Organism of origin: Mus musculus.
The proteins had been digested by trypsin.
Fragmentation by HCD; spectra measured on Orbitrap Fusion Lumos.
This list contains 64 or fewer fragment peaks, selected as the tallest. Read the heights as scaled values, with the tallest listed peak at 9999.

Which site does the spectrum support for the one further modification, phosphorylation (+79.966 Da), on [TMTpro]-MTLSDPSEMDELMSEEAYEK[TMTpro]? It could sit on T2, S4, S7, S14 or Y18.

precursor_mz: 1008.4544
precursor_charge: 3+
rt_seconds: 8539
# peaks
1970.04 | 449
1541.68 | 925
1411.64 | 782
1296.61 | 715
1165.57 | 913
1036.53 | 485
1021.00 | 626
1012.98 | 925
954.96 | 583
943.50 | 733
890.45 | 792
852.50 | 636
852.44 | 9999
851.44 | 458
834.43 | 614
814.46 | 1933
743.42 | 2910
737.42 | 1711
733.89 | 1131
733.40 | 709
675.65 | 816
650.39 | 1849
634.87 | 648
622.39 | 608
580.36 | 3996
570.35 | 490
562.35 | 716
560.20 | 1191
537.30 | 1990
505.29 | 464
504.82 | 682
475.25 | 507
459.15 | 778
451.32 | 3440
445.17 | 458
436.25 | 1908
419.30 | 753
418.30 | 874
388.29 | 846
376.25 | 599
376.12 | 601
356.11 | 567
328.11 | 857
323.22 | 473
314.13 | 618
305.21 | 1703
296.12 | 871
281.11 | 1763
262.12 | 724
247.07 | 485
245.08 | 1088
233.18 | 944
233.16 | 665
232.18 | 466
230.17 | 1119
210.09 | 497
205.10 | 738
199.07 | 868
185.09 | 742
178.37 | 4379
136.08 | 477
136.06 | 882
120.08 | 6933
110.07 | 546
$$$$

The assignment to S14 agrees with y3 at 743.42, y4 at 814.46 and y5 at 943.50, while the assignment to Y18 does not. Putting the modification on S14 matches b8 at 1165.57, b9 at 1296.61 and b10 at 1411.64; putting it on S7 does not. ion(s): b4 at 737.42, b5 at 852.44 and b8 at 1165.57 | fits: S14 | does not fit: S4. The peptide is [TMTpro]-MTLSDPSEMDELMS[Phospho]EEAYEK[TMTpro], with the modification on S14.

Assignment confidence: 0.99
Identified fragments: 852.44 b5 | 580.36 y2 | 451.32 y1 | 743.42 y3 | 537.30 b2 | 814.46 y4 | 436.25 b1 | 650.39 b3 | 737.42 b4 | 305.21 intact tag | 560.20 internal PSEMD | 245.08 internal DE | 1165.57 b8 | 296.12 internal PSE-H2O | 1411.64 b10 | 185.09 internal PS | 943.50 y5 | 562.35 y2-H2O | 1296.61 b9 | 314.13 internal PSE | 834.43 b5-H2O | 622.39 a3 | 376.12 internal EMD | 247.07 internal MD | 1036.53 b7 | 136.08 Imm-Y | 445.17 internal PSEM